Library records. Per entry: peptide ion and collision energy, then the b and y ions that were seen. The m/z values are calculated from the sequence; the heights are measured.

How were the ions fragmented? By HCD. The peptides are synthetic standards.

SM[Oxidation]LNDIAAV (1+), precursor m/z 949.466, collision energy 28
235.0747: 53 "b2"
348.1588: 22 "b3"
462.2017: 21 "b4"
577.2286: 100 "b5"
690.3127: 36 "b6"
761.3498: 26 "b7"
832.3869: 21 "b8"

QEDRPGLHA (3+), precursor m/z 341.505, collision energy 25
227.1139: 53 "y2"
247.6397: 35 "y5 2+"
325.6903: 61 "y6 2+"
340.1979: 9 "y3"
383.2037: 100 "y7 2+"
397.2194: 31 "y4"
398.7010: 2 "b7 2+"
447.7250: 42 "y8 2+"
467.2305: 3 "b8 2+"
494.2722: 56 "y5"
796.3948: 4 "b7"

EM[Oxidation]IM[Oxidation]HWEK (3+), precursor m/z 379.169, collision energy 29
147.1128: 80 "y1"
231.6210: 6 "y3 2+"
276.1554: 31 "y2"
277.0853: 4 "b2"
300.1505: 54 "y4 2+"
373.6682: 69 "y5 2+"
430.2102: 86 "y6 2+"
462.2347: 93 "y3"
599.2936: 100 "y4"
746.3290: 39 "y5"

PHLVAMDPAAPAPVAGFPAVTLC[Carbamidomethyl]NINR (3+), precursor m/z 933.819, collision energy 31
175.1190: 2 "y1"
235.1190: 9 "b2"
289.1619: 3 "y2"
348.2030: 4 "b3"
382.6916: 1 "b7 2+"
431.2180: 6 "b8 2+"
447.2714: 6 "b4"
466.7366: 4 "b9 2+"
495.2635: 1 "y8 2+"
502.2551: 6 "b10 2+"
516.2889: 5 "y4"
518.3085: 7 "b5"
550.7815: 5 "b11 2+"
579.3084: 13 "y10 2+"
586.3000: 6 "b12 2+"
634.8264: 5 "b13 2+"
649.3490: 7 "b6"
652.8427: 3 "y11 2+"
676.3195: 10 "y5"
684.3607: 3 "b14 2+"
719.8792: 3 "b15 2+"
748.3900: 5 "b16 2+"
764.3760: 25 "b7"
789.4036: 9 "y6"
814.9325: 3 "y15 2+"
890.4512: 27 "y7"
898.9774: 1 "y17 2+"
932.4658: 10 "b9"
934.4960: 9 "y18 2+"
989.5197: 14 "y8"
1003.5030: 41 "b10"
1060.5568: 9 "y9"
1141.5747: 1 "y22 2+"
1157.6095: 100 "y10"
1171.5929: 26 "b12"
1304.6780: 5 "y11"
1361.6995: 21 "y12"
1367.7140: 1 "b14"
1432.7366: 11 "y13"
1438.7511: 1 "b15"
1495.7726: 3 "b16"
1531.8049: 3 "y14"
1628.8577: 7 "y15"
1642.8411: 5 "b17"
1796.9476: 1 "y17"

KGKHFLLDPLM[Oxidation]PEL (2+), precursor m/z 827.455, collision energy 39
132.1019: 6 "y1"
186.1237: 5 "b2"
261.1445: 12 "y2"
314.2187: 18 "b3"
358.1973: 100 "y3"
412.7607: 7 "b7 2+"
451.2776: 9 "b4"
470.2742: 15 "b8 2+"
505.2327: 7 "y4"
518.8005: 12 "b9 2+"
575.3426: 6 "b10 2+"
598.3460: 14 "b5"
648.8603: 4 "b11 2+"
711.4301: 20 "b6"
824.5141: 24 "b7"
939.5411: 53 "b8"
1036.5939: 5 "b9"
1149.6779: 14 "b10"
1296.7133: 4 "b11"

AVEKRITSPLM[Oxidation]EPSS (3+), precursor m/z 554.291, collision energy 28
106.0499: 11 "y1"
171.1128: 4 "b2"
193.0819: 5 "y2"
290.1347: 31 "y3"
292.6794: 1 "b5 2+"
300.1554: 1 "b3"
419.1772: 2 "y4"
443.2613: 2 "b8 2+"
491.7876: 2 "b9 2+"
548.3297: 19 "b10 2+"
584.3515: 1 "b5"
621.8474: 30 "b11 2+"
686.3687: 100 "b12 2+"
697.4355: 1 "b6"
734.8951: 3 "b13 2+"
745.8796: 1 "y13 2+"
778.4111: 12 "b14 2+"
798.4832: 2 "b7"
885.5153: 3 "b8"
1095.6521: 2 "b10"
1242.6875: 1 "b11"